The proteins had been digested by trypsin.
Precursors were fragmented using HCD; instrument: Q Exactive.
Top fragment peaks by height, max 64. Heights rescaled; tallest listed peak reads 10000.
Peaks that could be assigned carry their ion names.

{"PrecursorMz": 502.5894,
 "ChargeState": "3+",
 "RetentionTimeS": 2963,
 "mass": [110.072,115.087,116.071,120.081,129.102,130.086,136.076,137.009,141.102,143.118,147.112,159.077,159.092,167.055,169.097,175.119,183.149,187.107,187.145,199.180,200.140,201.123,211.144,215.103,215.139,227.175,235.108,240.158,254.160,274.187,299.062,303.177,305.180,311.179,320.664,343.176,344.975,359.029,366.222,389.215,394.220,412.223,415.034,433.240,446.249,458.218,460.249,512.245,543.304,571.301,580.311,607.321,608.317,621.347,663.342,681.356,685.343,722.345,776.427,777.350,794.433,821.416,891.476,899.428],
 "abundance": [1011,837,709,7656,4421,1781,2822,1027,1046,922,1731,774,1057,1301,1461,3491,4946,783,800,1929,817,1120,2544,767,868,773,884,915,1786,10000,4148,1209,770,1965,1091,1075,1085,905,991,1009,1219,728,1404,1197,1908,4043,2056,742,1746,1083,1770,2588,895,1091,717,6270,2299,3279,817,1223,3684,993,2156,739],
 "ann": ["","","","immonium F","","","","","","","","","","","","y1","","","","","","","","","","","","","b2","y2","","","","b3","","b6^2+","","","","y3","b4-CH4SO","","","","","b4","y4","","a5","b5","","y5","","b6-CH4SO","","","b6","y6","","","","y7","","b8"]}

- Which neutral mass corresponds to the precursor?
  Take the m/z, subtract 1.00728, multiply what remains by 3, and you get 1504.746 Da.

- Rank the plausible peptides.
  RPGM(ox)INVDFADVR
Confidence in the match: 0.99